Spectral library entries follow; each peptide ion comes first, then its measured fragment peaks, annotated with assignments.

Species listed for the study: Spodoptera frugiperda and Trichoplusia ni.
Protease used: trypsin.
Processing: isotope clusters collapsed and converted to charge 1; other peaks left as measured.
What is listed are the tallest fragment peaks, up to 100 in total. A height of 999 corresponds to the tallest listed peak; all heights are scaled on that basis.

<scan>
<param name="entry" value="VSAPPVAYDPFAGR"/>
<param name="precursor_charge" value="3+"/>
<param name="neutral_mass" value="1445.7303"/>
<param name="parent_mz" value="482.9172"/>
<mass>120.081 129.102 136.076 140.115 141.102 147.389 155.047 155.063 158.092 159.092 159.112 169.097 169.133 170.504 175.119 197.129 207.113 215.068 217.135 232.139 235.108 245.130 279.097 286.151 294.181 303.179 337.226 350.138 355.198 365.219 436.258 450.244 452.251 454.206 486.392 530.286 547.299 551.322 594.361 595.303 622.358 643.315 662.327 825.394 896.442 1092.562</mass>
<relInt>62 18 234 12 15 21 13 12 14 14 16 58 19 12 24 26 24 15 20 16 19 32 62 16 81 93 21 23 20 23 16 152 34 16 16 20 999 32 21 27 78 96 58 29 47 18</relInt>
<annotation>"immonium F" "" "immonium Y" "" "" "" "" "" "y(1)-NH3" "" "a(2)" "b(2)-H2O" "internal-PV-CO" "" "y(1)" "internal-PV" "internal-AY-CO" "" "internal-PF-CO" "y(2)" "internal-AY" "internal-PF" "internal-YD" "y(3)-NH3" "internal-PPV" "y(3)" "" "internal-AYD" "b(4)" "internal-APPV" "" "y(4)" "b(5)" "" "" "" "y(5)" "b(6)" "a(7)" "y(11)^2+" "b(7)" "" "y(6)" "y(7)" "y(8)" "y(10)"</annotation>
</scan>
Est. probability: 99%

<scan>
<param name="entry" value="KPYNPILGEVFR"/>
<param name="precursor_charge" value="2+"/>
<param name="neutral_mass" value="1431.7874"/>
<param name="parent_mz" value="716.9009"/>
<mass>120.081 129.103 136.075 141.168 143.117 143.316 147.114 157.097 166.665 169.133 175.119 187.144 195.669 215.139 226.155 228.135 237.122 248.143 261.122 265.119 285.976 300.119 365.995 371.208 375.166 441.222 486.233 487.300 503.271 607.316 699.381 707.358 707.899 708.392 720.397 722.339 723.355 833.486 930.540 1027.540 1044.563 1045.585 1097.572 1098.555 1207.654 1208.646 1304.696 1433.775</mass>
<relInt>45 65 64 30 46 35 41 47 40 36 152 219 33 37 38 72 130 39 48 59 40 49 41 48 86 45 51 88 41 141 48 49 74 189 60 63 41 70 782 57 257 149 211 52 234 245 488 999</relInt>
<annotation>"immonium F" "" "immonium Y" "" "" "" "" "" "" "" "y(1)" "" "" "" "b(2)" "" "" "" "internal-PY" "" "" "" "" "b(3)-H2O" "internal-PYN" "" "b(4)-NH3" "" "b(4)" "y(5)" "" "" "parent-H2O^2+" "parent-NH3^2+" "y(6)" "" "" "y(7)" "y(8)" "y(9)-NH3" "y(9)" "" "" "" "y(10)" "" "y(11)" ""</annotation>
</scan>
Est. probability: 99%

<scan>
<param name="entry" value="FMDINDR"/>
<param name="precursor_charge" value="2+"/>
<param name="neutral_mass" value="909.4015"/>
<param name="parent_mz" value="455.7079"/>
<mass>120.081 129.103 136.076 147.113 158.096 169.133 173.129 175.119 178.211 201.123 203.118 211.145 229.120 239.162 251.122 279.116 290.147 290.993 340.187 347.154 387.164 394.143 404.189 428.373 517.274 615.270 632.300 763.342</mass>
<relInt>446 15 15 11 50 14 15 188 27 46 659 19 21 45 415 47 13 14 21 11 73 49 88 13 353 48 999 440</relInt>
<annotation>"immonium F" "" "" "" "" "" "" "y(1)" "" "internal-DI-CO" "" "" "internal-DI" "" "a(2)" "b(2)" "y(2)" "" "" "" "y(3)-NH3" "b(3)" "y(3)" "" "y(4)" "y(5)-NH3" "y(5)" "y(6)"</annotation>
</scan>
Est. probability: 99%